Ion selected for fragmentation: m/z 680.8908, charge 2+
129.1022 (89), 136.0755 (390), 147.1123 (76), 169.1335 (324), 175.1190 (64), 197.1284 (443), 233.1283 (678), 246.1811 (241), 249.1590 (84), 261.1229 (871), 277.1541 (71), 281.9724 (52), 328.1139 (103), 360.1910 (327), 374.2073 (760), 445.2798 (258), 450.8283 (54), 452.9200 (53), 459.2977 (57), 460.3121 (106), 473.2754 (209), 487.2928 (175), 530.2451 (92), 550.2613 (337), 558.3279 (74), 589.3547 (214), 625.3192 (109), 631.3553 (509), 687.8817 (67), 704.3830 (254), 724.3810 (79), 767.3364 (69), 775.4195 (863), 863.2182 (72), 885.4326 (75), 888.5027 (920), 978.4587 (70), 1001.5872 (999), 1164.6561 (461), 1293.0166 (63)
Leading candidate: VPYLLADETIVK (prob. 0.99)
PTMs: none
Calculated monoisotopic mass: 1359.7650 Da
Error: +1.5 ppm
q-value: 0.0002
Source protein: Light-harvesting protein (THSYN_30995, A0A2K8UII6)
Order not fixed by the main ion series: T9-I10
What each peak is:
1001.59  y9
888.50  y8
261.12  int. PY
775.42  y7
374.21  int. PYL
233.13  int. PY-CO
631.36  y11(2+)
1164.66  y10
197.13  b2
136.08  imm(Y)
360.19  b3
169.13  a2
445.28  a4
704.38  y6
246.18  y2
589.35  y5
473.28  b4
487.29  int. PYLL
460.31  y4
129.10  y1-H2O
249.16  int. YL-CO
147.11  y1
558.33  int. PYLLA
277.15  int. YL

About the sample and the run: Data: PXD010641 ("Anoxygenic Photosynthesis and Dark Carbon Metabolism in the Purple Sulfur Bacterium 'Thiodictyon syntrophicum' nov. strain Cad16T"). Sample species: Candidatus Thiodictyon syntrophicum str. Cad16. Purple sulfur bacterium str. Cad16T cultures were incubated in dialysis bags in the Lake Cadagno chemocline for three months. Samples were taken during day (light) and night (dark) to compare the proteome by label-free quantitative proteomics. Conditions of this sample: strain: Cad16T; genome: GCA_002813775.1; material: cells from in situ dialysis bag culture; medium: autotrophic Pfennig's medium II; setting: Lake Cadagno chemocline, in situ. Protease: trypsin. Instrument and fragmentation method: Q Exactive, HCD.